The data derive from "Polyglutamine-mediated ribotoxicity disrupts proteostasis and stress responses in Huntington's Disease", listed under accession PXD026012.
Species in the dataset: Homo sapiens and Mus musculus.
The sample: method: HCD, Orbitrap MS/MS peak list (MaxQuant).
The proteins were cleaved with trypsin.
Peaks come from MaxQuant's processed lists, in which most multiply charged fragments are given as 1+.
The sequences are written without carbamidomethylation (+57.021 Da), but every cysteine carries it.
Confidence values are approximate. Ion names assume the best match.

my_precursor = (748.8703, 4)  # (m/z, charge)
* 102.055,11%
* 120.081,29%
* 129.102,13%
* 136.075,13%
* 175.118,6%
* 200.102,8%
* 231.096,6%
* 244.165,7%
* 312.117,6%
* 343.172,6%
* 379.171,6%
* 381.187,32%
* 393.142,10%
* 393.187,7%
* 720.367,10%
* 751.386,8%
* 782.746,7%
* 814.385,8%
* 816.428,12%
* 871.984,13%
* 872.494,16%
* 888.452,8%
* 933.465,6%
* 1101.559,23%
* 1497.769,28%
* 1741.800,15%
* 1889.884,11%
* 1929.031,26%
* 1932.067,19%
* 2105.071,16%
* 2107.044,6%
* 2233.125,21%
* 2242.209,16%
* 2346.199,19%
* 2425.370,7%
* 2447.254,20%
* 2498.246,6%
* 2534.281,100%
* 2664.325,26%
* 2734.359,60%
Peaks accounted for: 175.12 is y1 +R, 872.49 is y7, 2105.07 is y18, 2233.13 is y19 +Q, 2346.20 is y20 +L, 782.75 is y20³⁺, 2447.25 is y21 +T, 816.43 is y21³⁺, 2534.28 is y22 +S, 888.45 is y23³⁺ +E, 2734.36 is y24 +A, 312.12 is b3-H2O, 102.06 is a1, 231.10 is a2, 120.08 is imm F
What it could be: {"EEAESTLQSFRQDVDNASLARLDLER": "probable, 90%"}
Chemical formula: C124H202N38O48; Theoretical neutral mass: 2991.4534 Da; Error: -0.4 ppm; Intensity explained: 50%; From protein: Vimentin (Vim, P20152); Residues: 197-222; Organism: Mus musculus; Residues whose order the peaks leave open: S9-L19, A20-E25